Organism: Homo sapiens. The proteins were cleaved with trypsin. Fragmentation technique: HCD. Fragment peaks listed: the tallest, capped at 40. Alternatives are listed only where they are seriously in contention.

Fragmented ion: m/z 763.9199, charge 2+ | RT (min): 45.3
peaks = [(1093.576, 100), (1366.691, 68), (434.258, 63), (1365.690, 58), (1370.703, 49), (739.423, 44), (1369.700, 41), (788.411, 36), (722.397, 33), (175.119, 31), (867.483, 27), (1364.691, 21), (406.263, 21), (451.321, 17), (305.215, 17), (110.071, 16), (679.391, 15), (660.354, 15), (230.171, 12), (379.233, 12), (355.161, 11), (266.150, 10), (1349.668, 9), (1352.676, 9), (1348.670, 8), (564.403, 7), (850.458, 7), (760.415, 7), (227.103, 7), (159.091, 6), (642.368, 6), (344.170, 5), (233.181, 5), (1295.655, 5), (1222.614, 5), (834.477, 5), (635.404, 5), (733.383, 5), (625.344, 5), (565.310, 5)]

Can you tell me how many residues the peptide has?
10 residues.

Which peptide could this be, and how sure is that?
(tmtpro)-EPEQPPALWR
Estimated confidence: 0.99
Alternatives: n/a

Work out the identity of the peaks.
159.091 [imm. W], 175.119 [y1], 227.103 [int PE], 266.150 [int PPA], 305.215 [whole tag], 344.170 [y2-NH3], 355.161 [int PEQ], 379.233 [int PPAL], 406.263 [a1], 434.258 [b1], 565.310 [int PPALW], 625.344 [y5-NH3], 642.368 [y5], 660.354 [b3], 722.397 [y6-NH3], 739.423 [y6], 760.415 [a4], 788.411 [b4], 850.458 [y7-NH3], 867.483 [y7], 1093.576 [y9]

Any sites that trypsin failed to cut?
Count: 0.

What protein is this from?
Lysophosphatidylcholine acyltransferase 1 (LPCAT1, Q8NF37), residues 83 to 92.